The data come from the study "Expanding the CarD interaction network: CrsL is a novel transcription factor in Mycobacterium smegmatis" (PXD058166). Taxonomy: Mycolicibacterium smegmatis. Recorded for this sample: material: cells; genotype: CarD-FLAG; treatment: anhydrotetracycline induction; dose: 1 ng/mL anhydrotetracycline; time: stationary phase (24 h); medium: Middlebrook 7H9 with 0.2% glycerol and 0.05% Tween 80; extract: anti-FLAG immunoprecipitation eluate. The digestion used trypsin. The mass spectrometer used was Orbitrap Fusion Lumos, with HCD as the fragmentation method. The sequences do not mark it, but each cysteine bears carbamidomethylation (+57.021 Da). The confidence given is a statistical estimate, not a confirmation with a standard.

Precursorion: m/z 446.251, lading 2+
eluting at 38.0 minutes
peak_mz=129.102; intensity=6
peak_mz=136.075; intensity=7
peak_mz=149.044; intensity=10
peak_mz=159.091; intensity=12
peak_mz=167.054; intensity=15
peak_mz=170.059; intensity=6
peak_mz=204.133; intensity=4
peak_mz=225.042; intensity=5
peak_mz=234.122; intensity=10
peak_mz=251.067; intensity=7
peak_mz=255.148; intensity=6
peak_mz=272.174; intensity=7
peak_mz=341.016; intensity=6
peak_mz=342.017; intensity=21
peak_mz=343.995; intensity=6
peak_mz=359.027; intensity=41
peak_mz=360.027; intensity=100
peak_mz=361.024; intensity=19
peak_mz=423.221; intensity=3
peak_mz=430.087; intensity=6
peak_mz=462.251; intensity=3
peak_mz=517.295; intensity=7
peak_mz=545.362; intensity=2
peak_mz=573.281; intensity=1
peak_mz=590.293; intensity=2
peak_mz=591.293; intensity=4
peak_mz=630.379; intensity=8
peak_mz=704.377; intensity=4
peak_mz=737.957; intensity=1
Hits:
1. NFIEALGK | 90%
Molecular formula: C41H66N10O12 | Calculated mass: 890.4862 Da | Protein match: Carbamoyl phosphate synthase large chain (carB, A0QWS5) | Residues: 394-401 | Taxon: Mycolicibacterium smegmatis
Peak assignments:
- y2, 204.133
- y5, 517.295
- y6, 630.379
- y1-18, 129.102
- a2, 234.122